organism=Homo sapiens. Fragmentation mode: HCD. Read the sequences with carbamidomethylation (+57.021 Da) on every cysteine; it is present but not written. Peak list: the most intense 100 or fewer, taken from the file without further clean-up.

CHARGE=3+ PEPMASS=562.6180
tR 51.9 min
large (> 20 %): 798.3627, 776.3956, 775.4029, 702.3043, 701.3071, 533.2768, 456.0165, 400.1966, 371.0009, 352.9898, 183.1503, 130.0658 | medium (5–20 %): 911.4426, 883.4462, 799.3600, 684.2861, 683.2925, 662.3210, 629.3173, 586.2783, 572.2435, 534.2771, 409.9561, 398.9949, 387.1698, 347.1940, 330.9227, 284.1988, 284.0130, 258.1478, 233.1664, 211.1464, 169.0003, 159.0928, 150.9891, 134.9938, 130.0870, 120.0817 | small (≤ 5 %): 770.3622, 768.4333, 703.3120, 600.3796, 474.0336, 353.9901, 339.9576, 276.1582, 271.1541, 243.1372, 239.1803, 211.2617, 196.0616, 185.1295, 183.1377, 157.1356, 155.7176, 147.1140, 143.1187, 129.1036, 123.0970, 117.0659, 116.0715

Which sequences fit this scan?
RNEWDPIIEWAEK (secure)

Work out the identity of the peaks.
{"147.1140": "y1", "276.1582": "y2", "347.1940": "y3", "533.2768": "y4", "662.3210": "y5", "775.4029": "y6", "271.1541": "b2", "400.1966": "b3", "586.2783": "b4", "701.3071": "b5", "798.3627": "b6", "911.4426": "b7", "129.1036": "y1-H2O", "130.0870": "y1-NH3", "258.1478": "y2-H2O", "683.2925": "b5-H2O", "684.2861": "b5-NH3", "770.3622": "a6", "883.4462": "a7", "183.1503": "internal-PI-CO", "211.1464": "internal-PI", "243.1372": "internal-IE", "387.1698": "internal-EWA", "159.0928": "imm. W", "534.2771": "y4 M+1", "702.3043": "b5 M+1", "703.3120": "b5 M+2", "799.3600": "b6 M+1"}

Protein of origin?
ATP synthase mitochondrial F1 complex assembly factor 2 (ATPAF2, Q8N5M1), residues 155 to 167.

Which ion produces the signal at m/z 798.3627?
That's b6 at m/z 798.3627, in other words the first 6 residues (RNEWDP), charge 1+.

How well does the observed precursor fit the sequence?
+6.7 ppm, based on a calculated m/z of 562.6142.

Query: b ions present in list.
b2, b3, b4, b5, b6 and b7.